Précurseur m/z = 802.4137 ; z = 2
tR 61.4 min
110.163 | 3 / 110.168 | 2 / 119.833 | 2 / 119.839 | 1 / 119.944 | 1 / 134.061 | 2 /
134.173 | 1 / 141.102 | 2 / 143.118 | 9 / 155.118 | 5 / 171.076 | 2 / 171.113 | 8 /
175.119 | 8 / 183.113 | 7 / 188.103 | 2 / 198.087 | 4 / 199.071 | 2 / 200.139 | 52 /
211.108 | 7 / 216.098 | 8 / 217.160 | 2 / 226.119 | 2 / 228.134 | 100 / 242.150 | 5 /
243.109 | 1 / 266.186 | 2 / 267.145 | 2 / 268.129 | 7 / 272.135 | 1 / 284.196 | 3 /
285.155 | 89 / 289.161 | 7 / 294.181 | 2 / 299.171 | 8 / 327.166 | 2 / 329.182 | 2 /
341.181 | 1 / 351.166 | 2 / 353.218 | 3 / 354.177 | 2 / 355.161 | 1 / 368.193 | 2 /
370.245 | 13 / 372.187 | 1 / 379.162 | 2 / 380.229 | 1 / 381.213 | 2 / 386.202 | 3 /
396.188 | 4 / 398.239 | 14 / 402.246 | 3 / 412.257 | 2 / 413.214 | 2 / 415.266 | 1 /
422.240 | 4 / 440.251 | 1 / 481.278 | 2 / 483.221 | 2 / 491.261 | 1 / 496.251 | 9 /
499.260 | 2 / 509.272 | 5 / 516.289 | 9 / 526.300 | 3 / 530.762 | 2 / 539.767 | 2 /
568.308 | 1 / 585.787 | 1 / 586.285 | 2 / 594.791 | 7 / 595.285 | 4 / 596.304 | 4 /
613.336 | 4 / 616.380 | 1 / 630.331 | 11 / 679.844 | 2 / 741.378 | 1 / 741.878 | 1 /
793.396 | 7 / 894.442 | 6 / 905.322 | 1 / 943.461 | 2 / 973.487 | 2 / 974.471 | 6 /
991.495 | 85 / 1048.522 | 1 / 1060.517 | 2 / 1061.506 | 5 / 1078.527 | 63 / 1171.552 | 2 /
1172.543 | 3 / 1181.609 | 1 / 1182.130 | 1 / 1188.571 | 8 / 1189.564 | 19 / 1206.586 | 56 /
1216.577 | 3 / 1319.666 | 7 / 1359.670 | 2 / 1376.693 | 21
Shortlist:
* NLGIQSPTYNNLNR (0.99)
Formula: C68H110N22O23; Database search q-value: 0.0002; Protein match: Tubulin alpha chain (A0A0F7SGL7); Order not shown by the fragments: N1-L2
Interpreted peaks: 143.118: LG-CO internal, 171.113: LG internal, 175.119: y1, 188.103: QS-CO internal, 198.087: QS-H2O internal, 200.139: a2, 211.108: b2-NH3, 216.098: QS internal, 228.134: b2, 242.150: IQ internal, 267.145: b3-H2O, 268.129: b3-NH3, 272.135: y2-NH3, 284.196: LGI internal, 285.155: b3, 289.161: y2, 299.171: GIQ internal, 329.182: IQS internal, 370.245: a4, 379.162: TYN internal, 380.229: b4-H2O, 381.213: b4-NH3, 386.202: GIQS internal, 398.239: b4, 402.246: y3, 412.257: LGIQ internal, 496.251: y8^2, 499.260: y4-NH3, 509.272: b5-NH3, 516.289: y4, 526.300: b5, 530.762: y9-H2O^2, 539.767: y9^2, 594.791: y10-H2O^2, 595.285: y10-NH3^2, 596.304: b6-NH3, 613.336: b6, 630.331: y5, 679.844: y12-H2O^2, 793.396: y6, 894.442: y7, 973.487: y8-H2O, 974.471: y8-NH3, 991.495: y8, 1060.517: y9-H2O, 1061.506: y9-NH3, 1078.527: y9, 1188.571: y10-H2O, 1189.564: y10-NH3, 1206.586: y10, 1319.666: y11, 1359.670: y12-NH3, 1376.693: y12

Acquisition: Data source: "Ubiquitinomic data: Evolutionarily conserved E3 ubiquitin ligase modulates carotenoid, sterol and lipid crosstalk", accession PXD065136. Taxon: Phaffia rhodozyma. The sample: strain: CBS 6938; genotype: wild type; material: cells; time: 12 h culture; extract: K-ε-GG ubiquitin remnant peptide enrichment. Digest: trypsin. Acquisition: HCD on Q Exactive HF-X.